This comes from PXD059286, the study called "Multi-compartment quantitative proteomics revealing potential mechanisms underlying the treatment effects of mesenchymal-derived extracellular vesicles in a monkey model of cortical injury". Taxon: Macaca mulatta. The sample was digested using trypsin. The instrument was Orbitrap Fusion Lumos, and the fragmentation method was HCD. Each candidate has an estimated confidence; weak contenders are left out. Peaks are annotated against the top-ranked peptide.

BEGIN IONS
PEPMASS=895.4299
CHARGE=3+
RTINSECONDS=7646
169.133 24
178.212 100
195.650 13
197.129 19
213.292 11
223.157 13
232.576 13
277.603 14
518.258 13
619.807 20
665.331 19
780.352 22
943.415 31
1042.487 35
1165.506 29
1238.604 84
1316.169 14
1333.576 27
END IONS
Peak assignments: 518.258 = y5; 665.331 = y6 +F; 780.352 = y7 +D; 943.415 = y8 +Y; 1042.487 = y9 +V; 1238.604 = y11 +PV; 619.807 = y11++; 1165.506 = b11; 1333.576 = b13 +PA; 169.133 = internal PV-CO; 197.129 = internal PV
Interpretation: YGVGQC[+57.0215]ITDNGPAIPVVYDFGDAQK (probable, 90%)
Elemental formula: C119H178N30O39S
Theoretical neutral mass: 2683.2588 Da
Precursor error: +3.4 ppm
Explained intensity: 64%
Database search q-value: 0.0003
Order taken from the database: Y1-G11, P12-A13, P15-V16, G21-K25